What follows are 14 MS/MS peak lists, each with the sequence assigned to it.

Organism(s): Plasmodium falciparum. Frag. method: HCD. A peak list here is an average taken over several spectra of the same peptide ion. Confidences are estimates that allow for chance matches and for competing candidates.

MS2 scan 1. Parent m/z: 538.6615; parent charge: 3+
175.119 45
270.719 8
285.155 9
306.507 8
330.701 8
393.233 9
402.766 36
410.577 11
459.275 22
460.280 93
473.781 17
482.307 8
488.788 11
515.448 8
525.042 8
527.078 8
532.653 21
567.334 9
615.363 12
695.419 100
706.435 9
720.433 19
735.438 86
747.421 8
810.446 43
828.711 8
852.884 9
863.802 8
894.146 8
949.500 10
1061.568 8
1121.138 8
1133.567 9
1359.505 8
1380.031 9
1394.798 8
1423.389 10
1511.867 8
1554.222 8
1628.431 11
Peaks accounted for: 175.119 = y1 | 482.307 = y4 | 695.419 = y7 | 810.446 = y8 | 402.766 = b3^2 | 460.280 = b4^2 | 488.788 = b5^2 | 615.363 = b8^2 | 720.433 = b10^2 | 532.653 = p-H2O^3
Likeliest peptide: [+144.1021]-K[+144.1021]K[+144.1021]DDGVGPPIR
Assignment confidence: 99%
Other candidates: none found
Cleavages seen: 6 of 10

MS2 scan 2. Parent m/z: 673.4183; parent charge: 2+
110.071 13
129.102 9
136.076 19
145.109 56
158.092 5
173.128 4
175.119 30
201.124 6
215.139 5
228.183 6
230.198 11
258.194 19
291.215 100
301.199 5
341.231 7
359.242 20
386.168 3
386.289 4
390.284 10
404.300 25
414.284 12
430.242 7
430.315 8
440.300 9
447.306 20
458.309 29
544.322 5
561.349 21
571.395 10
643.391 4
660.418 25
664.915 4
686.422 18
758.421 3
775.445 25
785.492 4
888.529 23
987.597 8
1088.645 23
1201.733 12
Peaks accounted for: 291.215 = y1 | 390.284 = y2 | 447.306 = y3 | 561.349 = y4 | 660.418 = y5 | 775.445 = y6 | 888.529 = y7 | 987.597 = y8 | 1088.645 = y9 | 258.194 = b1 | 359.242 = b2 | 458.309 = b3 | 571.395 = b4 | 686.422 = b5 | 785.492 = b6 | 544.322 = y4-NH3 | 643.391 = y5-NH3 | 758.421 = y6-NH3 | 341.231 = b2-H2O | 440.300 = b3-H2O | 230.198 = a1 | 430.315 = a3 | 173.128 = internal-TV-CO | 201.124 = internal-TV | 386.168 = internal-DVNG | 145.109 = cleaved tag
Likeliest peptide: [+144.1021]-ITVIDVNGVK[+144.1021]
Assignment confidence: 99%
Other candidates: none found
Cleavages seen: 9 of 9

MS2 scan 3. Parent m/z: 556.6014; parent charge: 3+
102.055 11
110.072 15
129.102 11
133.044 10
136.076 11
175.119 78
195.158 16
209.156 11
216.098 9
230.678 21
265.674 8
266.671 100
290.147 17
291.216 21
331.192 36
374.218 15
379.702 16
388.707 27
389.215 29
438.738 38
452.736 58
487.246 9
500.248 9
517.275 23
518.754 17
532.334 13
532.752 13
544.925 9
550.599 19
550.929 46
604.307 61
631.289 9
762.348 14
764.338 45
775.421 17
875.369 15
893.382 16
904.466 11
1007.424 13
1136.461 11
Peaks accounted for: 175.119 = y1 | 290.147 = y2 | 389.215 = y3 | 517.275 = y4 | 604.307 = y5 | 764.338 = y6 | 893.382 = y7 | 1007.424 = y8 | 1136.461 = y9 | 209.156 = b1^2 | 532.334 = b2 | 266.671 = b2^2 | 331.192 = b3^2 | 775.421 = b4 | 904.466 = b5 | 452.736 = b5^2 | 532.752 = b6^2 | 500.248 = y4-NH3 | 875.369 = y7-H2O | 379.702 = b4-NH3^2 | 631.289 = b8-H2O^2 | 550.599 = p-H2O^3 | 550.929 = p-NH3^3 | 216.098 = internal-SQ | 102.055 = immonium E | 133.044 = immonium C(cam)
Likeliest peptide: [+144.1021]-K[+144.1021]DENEC[+57.0215]SQVDR
Assignment confidence: 99%
Other candidates: none found
Cleavages seen: 10 of 10

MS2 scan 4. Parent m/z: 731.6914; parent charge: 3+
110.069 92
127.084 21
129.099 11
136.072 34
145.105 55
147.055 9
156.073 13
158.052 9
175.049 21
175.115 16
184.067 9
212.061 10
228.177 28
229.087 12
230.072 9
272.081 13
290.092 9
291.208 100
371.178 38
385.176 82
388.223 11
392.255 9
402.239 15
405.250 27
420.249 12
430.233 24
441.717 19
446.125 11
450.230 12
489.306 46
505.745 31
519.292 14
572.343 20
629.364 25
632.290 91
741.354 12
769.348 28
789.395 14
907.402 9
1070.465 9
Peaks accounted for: 291.208 = y1 | 405.250 = y2 | 519.292 = y3 | 907.402 = y6 | 1070.465 = y7 | 430.233 = b3 | 632.290 = b5 | 769.348 = b6 | 385.176 = b6^2 | 441.717 = b7^2 | 505.745 = b8^2 | 388.223 = y2-NH3 | 402.239 = a3 | 741.354 = a6 | 229.087 = internal-NN | 110.069 = immonium H | 136.072 = immonium Y | 145.105 = cleaved tag
Likeliest peptide: [+144.1021]-IGDSDHLQIYNC[+57.0215]NNNK[+144.1021]
Assignment confidence: 99%
Other candidates: none found
Cleavages seen: 10 of 15

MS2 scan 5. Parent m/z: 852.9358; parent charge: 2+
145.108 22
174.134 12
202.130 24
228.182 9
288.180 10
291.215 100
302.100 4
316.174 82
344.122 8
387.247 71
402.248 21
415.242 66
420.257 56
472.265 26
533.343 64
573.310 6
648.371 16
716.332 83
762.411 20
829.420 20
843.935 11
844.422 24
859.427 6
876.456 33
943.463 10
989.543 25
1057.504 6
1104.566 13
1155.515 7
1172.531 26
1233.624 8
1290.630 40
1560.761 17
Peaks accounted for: 291.215 = y1 | 420.257 = y2 | 533.343 = y3 | 648.371 = y4 | 762.411 = y5 | 876.456 = y6 | 989.543 = y7 | 1104.566 = y8 | 1290.630 = y10 | 202.130 = b1 | 316.174 = b2 | 415.242 = b3 | 472.265 = b4 | 716.332 = b6 | 829.420 = b7 | 943.463 = b8 | 1057.504 = b9 | 1172.531 = b10 | 402.248 = y2-H2O | 859.427 = y6-NH3 | 1155.515 = b10-NH3 | 174.134 = a1 | 288.180 = a2 | 387.247 = a3 | 843.935 = p-H2O^2 | 844.422 = p-NH3^2 | 302.100 = internal-GED | 344.122 = internal-NND | 145.108 = cleaved tag
Likeliest peptide: [+144.1021]-GNVGEDINNDIEK[+144.1021]
Assignment confidence: 99%
Other candidates: none found
Cleavages seen: 12 of 12

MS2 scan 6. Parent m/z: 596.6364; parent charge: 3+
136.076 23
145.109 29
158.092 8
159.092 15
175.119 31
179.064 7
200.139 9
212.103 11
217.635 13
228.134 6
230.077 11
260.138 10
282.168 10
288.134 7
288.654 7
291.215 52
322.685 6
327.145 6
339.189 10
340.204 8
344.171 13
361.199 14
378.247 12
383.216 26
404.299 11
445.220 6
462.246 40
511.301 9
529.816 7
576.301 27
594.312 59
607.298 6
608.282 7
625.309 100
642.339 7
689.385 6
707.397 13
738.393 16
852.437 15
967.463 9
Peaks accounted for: 175.119 = y1 | 361.199 = y2 | 462.246 = y3 | 625.309 = y4 | 738.393 = y5 | 852.437 = y6 | 967.463 = y7 | 282.168 = b1 | 383.216 = b2 | 594.312 = b4 | 707.397 = b5 | 158.092 = y1-NH3 | 344.171 = y2-NH3 | 445.220 = y3-NH3 | 607.298 = y4-H2O | 608.282 = y4-NH3 | 576.301 = b4-H2O | 288.654 = b4-H2O^2 | 689.385 = b5-H2O | 200.139 = internal-NI-CO | 212.103 = internal-PN | 228.134 = internal-NI | 230.077 = internal-ND | 260.138 = internal-TW-CO | 288.134 = internal-TW | 136.076 = immonium Y | 159.092 = immonium W | 145.109 = cleaved tag
Likeliest peptide: [+144.1021]-HTPNINDNIYTWR
Assignment confidence: 99%
Other candidates: none found
Cleavages seen: 11 of 12

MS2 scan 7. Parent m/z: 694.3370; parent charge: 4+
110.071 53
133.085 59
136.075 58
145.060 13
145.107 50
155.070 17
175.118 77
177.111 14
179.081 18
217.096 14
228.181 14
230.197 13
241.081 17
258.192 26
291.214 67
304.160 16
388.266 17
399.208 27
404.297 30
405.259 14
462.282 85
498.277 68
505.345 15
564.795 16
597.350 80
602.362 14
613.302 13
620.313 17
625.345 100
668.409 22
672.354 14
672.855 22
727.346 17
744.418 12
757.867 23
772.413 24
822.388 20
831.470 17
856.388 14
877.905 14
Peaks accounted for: 175.118 = y1 | 399.208 = y3 | 498.277 = y4 | 613.302 = y5 | 727.346 = y6 | 856.388 = y7 | 564.795 = y8^2 | 757.867 = y11^2 | 822.388 = y12^2 | 258.192 = b1 | 405.259 = b2 | 462.282 = b3 | 625.345 = b4 | 772.413 = b5 | 877.905 = y13-NH3^2 | 230.197 = a1 | 597.350 = a4 | 744.418 = a5 | 145.060 = internal-SG | 110.071 = immonium H | 136.075 = immonium Y | 145.107 = cleaved tag
Likeliest peptide: [+144.1021]-LFGYFSGSQEEEQK[+144.1021]ENDVSHR
Assignment confidence: 99%
Other candidates: none found
Cleavages seen: 14 of 20

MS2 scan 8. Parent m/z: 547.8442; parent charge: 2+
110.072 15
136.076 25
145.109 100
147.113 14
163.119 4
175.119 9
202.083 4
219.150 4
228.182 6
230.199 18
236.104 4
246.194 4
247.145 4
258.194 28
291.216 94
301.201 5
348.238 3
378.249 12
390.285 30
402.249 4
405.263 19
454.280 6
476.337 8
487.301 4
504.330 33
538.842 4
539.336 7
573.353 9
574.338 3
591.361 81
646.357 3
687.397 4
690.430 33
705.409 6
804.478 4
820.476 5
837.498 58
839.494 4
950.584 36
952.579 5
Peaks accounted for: 291.216 = y1 | 390.285 = y2 | 690.430 = y5 | 837.498 = y6 | 258.194 = b1 | 405.263 = b2 | 504.330 = b3 | 591.361 = b4 | 705.409 = b5 | 804.478 = b6 | 487.301 = y3-NH3 | 574.338 = y4-NH3 | 820.476 = y6-NH3 | 573.353 = b4-H2O | 687.397 = b5-H2O | 230.199 = a1 | 476.337 = a3 | 538.842 = p-H2O^2 | 539.336 = p-NH3^2 | 202.083 = internal-SN | 219.150 = internal-FV-CO | 247.145 = internal-FV | 145.109 = cleaved tag
Likeliest peptide: [+144.1021]-IFVSNVK[+144.1021]
Assignment confidence: 99%
Other candidates: none found
Cleavages seen: 6 of 6

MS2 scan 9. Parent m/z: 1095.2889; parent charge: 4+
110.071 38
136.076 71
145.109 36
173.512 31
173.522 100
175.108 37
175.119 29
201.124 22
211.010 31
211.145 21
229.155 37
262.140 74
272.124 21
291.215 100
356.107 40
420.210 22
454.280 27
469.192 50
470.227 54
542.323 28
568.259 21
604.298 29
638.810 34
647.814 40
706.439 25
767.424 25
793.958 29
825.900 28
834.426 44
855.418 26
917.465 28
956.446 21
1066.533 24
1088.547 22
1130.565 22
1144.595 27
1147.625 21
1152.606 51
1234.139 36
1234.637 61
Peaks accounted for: 291.215 = y1 | 454.280 = y2 | 1088.547 = y7 | 793.958 = y10^2 | 1152.606 = y16^2 | 1234.139 = y17^2 | 542.323 = b3 | 834.426 = b5 | 604.298 = b9^2 | 647.814 = b10^2 | 825.900 = b13^2 | 956.446 = b15^2 | 917.465 = b6-H2O | 638.810 = b10-H2O^2 | 201.124 = internal-SL | 110.071 = immonium H | 136.076 = immonium Y | 145.109 = cleaved tag | 1234.637 = y17^2 iso1
Likeliest peptide: [+144.1021]-LHFYETTGNSLNENM[+15.9949]YNNDFNLLLK[+144.1021]DYENLYK[+144.1021]
Assignment confidence: 90%
Other candidates: none found
Cleavages seen: 11 of 31

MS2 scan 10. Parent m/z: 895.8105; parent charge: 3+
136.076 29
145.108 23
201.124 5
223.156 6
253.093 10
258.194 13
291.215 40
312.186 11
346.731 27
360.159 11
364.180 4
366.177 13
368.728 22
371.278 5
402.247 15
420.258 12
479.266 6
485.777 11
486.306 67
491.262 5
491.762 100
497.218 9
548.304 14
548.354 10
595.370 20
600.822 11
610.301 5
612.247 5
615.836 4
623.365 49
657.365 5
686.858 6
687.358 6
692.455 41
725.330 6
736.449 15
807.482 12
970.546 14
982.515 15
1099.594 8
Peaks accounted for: 291.215 = y1 | 420.258 = y2 | 692.455 = y3 | 346.731 = y3^2 | 807.482 = y4 | 970.546 = y5 | 485.777 = y5^2 | 1099.594 = y6 | 600.822 = y7^2 | 657.365 = y8^2 | 258.194 = b1 | 371.278 = b2 | 486.306 = b3 | 623.365 = b4 | 312.186 = b4^2 | 736.449 = b5 | 368.728 = b5^2 | 982.515 = b7 | 491.762 = b7^2 | 548.304 = b8^2 | 686.858 = b10^2 | 402.247 = y2-H2O | 595.370 = a4 | 253.093 = internal-DH | 360.159 = internal-LMD | 366.177 = internal-IDH | 479.266 = internal-IDHL | 497.218 = internal-DHLM | 136.076 = immonium Y | 145.108 = cleaved tag | 687.358 = b10^2 iso1
Likeliest peptide: [+144.1021]-LIDHLMDLYNITEYDK[+144.1021]EK[+144.1021]
Assignment confidence: 99%
Other candidates: none found
Cleavages seen: 15 of 17

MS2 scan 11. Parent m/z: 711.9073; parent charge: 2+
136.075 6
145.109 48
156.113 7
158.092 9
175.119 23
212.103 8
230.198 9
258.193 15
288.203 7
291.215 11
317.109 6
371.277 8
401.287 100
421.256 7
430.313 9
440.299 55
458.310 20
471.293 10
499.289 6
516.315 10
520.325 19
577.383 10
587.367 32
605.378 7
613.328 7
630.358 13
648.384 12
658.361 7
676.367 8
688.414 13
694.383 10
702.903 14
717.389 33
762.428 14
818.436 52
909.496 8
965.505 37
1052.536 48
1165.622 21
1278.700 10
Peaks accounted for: 175.119 = y1 | 288.203 = y2 | 401.287 = y3 | 516.315 = y4 | 630.358 = y5 | 717.389 = y6 | 818.436 = y7 | 965.505 = y8 | 1052.536 = y9 | 1165.622 = y10 | 258.193 = b1 | 371.277 = b2 | 458.310 = b3 | 605.378 = b4 | 158.092 = y1-NH3 | 499.289 = y4-NH3 | 613.328 = y5-NH3 | 440.299 = b3-H2O | 587.367 = b4-H2O | 688.414 = b5-H2O | 230.198 = a1 | 430.313 = a3 | 577.383 = a4 | 702.903 = p-H2O^2 | 317.109 = internal-SND | 145.109 = cleaved tag
Likeliest peptide: [+144.1021]-LLSFTSNDILR
Assignment confidence: 99%
Other candidates: none found
Cleavages seen: 10 of 10

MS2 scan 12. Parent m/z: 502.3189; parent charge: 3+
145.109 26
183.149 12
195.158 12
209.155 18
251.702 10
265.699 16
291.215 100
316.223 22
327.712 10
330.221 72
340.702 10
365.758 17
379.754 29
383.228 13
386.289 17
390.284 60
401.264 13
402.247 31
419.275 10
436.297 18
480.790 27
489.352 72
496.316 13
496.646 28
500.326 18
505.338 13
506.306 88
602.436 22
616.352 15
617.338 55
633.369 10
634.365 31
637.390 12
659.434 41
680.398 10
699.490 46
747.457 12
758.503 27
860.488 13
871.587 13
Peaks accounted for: 291.215 = y1 | 419.275 = y2 | 506.306 = y3 | 634.365 = y4 | 209.155 = b1^2 | 265.699 = b2^2 | 659.434 = b3 | 330.221 = b3^2 | 758.503 = b4 | 379.754 = b4^2 | 871.587 = b5 | 436.297 = b5^2 | 500.326 = b6^2 | 401.264 = y2-H2O | 402.247 = y2-NH3 | 616.352 = y4-H2O | 617.338 = y4-NH3 | 496.316 = p-H2O^3 | 496.646 = p-NH3^3 | 145.109 = cleaved tag
Likeliest peptide: [+144.1021]-K[+144.1021]LEVLQSQK[+144.1021]
Assignment confidence: 99%
Other candidates: none found
Cleavages seen: 8 of 8

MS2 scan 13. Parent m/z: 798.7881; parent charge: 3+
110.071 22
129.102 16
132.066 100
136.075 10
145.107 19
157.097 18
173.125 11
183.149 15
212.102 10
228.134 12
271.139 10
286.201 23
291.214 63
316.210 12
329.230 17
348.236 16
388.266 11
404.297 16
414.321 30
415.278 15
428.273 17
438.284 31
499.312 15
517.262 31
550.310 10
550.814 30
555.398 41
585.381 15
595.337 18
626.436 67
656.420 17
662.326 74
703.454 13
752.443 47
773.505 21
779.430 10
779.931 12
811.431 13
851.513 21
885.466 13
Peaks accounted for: 291.214 = y1 | 438.284 = y2 | 752.443 = y5 | 851.513 = y6 | 811.431 = y12^2 | 329.230 = b2 | 555.398 = b4 | 626.436 = b5 | 773.505 = b6 | 550.310 = y8-H2O^2 | 779.430 = y12-CH4SO^2 | 414.321 = a3 | 228.134 = internal-NI | 110.071 = immonium H | 145.107 = cleaved tag | 779.931 = y12-CH4SO^2 iso1
Likeliest peptide: [+144.1021]-LAILAFPIFM[+15.9949]EHVSNIFK[+144.1021]
Assignment confidence: 90%
Other candidates: none found
Cleavages seen: 8 of 17

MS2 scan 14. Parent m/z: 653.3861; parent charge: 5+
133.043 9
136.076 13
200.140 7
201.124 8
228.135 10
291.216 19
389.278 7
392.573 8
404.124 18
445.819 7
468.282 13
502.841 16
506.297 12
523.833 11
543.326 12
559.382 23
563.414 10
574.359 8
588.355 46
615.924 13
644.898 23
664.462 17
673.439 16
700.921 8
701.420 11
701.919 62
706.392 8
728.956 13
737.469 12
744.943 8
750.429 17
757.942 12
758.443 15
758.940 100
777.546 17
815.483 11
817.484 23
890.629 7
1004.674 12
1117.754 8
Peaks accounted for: 291.216 = y1 | 563.414 = y2 | 664.462 = y3 | 777.546 = y4 | 389.278 = y4^2 | 890.629 = y5 | 445.819 = y5^2 | 1004.674 = y6 | 502.841 = y6^2 | 1117.754 = y7 | 559.382 = y7^2 | 615.924 = y8^2 | 673.439 = y9^2 | 737.469 = y10^2 | 817.484 = y11^2 | 523.833 = b5^2 | 588.355 = b6^2 | 392.573 = b6^3 | 644.898 = b7^2 | 701.919 = b8^2 | 468.282 = b8^3 | 758.940 = b9^2 | 506.297 = b9^3 | 815.483 = b10^2 | 728.956 = y10-NH3^2 | 750.429 = b9-NH3^2 | 200.140 = internal-LN-CO | 228.135 = internal-LN | 404.124 = internal-C[+57.0215]QD | 133.043 = immonium C(cam)
Likeliest peptide: [+144.1021]-K[+144.1021]K[+144.1021]VEEELNNIC[+57.0215]QDILNLLTK[+144.1021]K[+144.1021]
Assignment confidence: 99%
Other candidates: none found
Cleavages seen: 16 of 20